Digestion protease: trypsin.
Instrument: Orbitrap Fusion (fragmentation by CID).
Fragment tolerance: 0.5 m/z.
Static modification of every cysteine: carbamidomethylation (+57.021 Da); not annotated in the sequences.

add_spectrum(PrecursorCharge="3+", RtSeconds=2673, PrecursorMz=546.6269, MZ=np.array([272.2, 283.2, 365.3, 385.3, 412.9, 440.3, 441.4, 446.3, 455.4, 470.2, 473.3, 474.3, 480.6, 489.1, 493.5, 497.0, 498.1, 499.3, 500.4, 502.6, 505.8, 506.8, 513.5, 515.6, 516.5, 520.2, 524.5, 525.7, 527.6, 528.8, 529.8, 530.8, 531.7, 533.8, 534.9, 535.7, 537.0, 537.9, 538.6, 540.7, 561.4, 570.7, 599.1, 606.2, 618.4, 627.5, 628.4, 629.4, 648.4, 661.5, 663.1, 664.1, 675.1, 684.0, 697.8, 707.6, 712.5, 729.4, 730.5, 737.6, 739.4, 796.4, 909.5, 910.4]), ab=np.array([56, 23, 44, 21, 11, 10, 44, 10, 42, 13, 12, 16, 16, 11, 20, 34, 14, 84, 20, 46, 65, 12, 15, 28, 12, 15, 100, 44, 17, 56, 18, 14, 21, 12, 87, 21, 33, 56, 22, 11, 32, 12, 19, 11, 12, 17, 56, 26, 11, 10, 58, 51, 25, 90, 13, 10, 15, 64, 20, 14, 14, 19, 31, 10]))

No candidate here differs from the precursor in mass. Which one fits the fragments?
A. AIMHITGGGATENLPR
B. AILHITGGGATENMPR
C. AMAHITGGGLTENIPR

C

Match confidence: almost certain, 99%
Peak assignments:
272.2: y2
365.3: y6(2+)
385.3: y3
455.4: b10(2+)
499.3: y4
500.4: y4+i
505.8: b11(2+)
540.7: precursor-H2O(3+)
618.4: b13-H2O(2+)
627.5: b13(2+)
628.4: y5
629.4: y5+i
684.0: b14(2+)
729.4: y6
730.5: y6+i
739.4: b8
796.4: b9
909.5: b10
910.4: b10+i